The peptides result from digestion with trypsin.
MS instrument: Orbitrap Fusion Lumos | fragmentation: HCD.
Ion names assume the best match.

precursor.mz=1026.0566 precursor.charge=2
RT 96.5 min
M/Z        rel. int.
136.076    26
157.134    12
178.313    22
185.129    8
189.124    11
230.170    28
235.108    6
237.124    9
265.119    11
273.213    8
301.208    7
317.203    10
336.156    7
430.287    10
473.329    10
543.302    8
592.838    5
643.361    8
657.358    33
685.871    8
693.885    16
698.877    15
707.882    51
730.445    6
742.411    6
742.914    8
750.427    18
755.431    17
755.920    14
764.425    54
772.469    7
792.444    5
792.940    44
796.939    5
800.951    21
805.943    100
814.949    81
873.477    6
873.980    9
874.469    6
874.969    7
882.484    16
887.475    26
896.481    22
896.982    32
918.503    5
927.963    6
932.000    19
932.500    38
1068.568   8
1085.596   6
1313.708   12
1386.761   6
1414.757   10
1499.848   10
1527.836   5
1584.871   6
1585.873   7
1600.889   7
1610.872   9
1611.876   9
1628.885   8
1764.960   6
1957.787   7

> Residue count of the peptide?
16 residues.

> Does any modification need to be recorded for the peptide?
Yes, as follows: a TMT 6/10/11-plex tag on the N-terminus.

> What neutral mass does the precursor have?
In daltons, 2050.099, from (m/z − 1.00728) × 2.

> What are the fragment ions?
y2+ +IG (189.124); b1+ +(+229.16)-S (317.203); b2+ +I (430.287); b4+ +WR (772.469); b7+ +PSE (1085.596); b8++ +V (592.838); b9+ +E (1313.708); b9++ (657.358); b10+ +T (1414.757); b10++ (707.882); b11+ +L (1527.836); b11++ (764.425); b12+ +T (1628.885); b12++ (814.949); b13++ +Y (896.481); b14++ +A (932.000); b7-NH3+ (1068.568); b10-H2O++ (698.877); b12-H2O+ (1610.872); b12-NH3+ (1611.876); b12-H2O++ (805.943); b13-H2O++ (887.475); a10+ (1386.761); a11+ (1499.848); a12+ (1600.889); internal-AI-CO (157.134); internal-AI (185.129); internal-YA (235.108); internal-TY-CO (237.124); internal-TY (265.119); internal-TYA (336.156); immonium Y (136.076); cleaved tag (230.170); b13++ M+1 (896.982); b14++ M+1 (932.500)

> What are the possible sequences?
(+229.16)-SIWRPSEVETLTYAIG
ID confidence: confident

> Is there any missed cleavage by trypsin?
No site was missed.